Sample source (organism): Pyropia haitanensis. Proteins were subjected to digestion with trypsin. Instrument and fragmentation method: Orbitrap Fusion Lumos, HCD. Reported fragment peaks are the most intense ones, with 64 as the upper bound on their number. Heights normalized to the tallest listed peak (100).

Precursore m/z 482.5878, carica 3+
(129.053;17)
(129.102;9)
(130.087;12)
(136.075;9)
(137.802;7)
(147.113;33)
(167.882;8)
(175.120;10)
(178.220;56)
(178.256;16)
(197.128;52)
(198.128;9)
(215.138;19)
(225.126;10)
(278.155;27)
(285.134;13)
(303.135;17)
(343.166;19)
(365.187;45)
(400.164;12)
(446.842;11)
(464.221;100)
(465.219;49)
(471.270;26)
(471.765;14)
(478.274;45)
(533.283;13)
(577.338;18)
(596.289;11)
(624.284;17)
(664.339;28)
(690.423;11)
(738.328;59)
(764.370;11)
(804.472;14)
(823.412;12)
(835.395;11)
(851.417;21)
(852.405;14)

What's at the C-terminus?
That is lysine (K).

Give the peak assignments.
147.113 -> y1, 278.155 -> y2, 365.187 -> y3, 478.274 -> y4, 577.338 -> y5, 690.423 -> y6, 804.472 -> y7, 471.270 -> y8²⁺, 129.102 -> y1-H2O, 130.087 -> y1-NH3, 225.126 -> b2-H2O, 624.284 -> b5-H2O, 738.328 -> b6-H2O, 851.417 -> b7-H2O, 852.405 -> b7-NH3, 215.138 -> a2, 285.134 -> internal FH, 400.164 -> internal DFH

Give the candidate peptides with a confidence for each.
ELDFHNLVISMK
Conf.: firm, 99%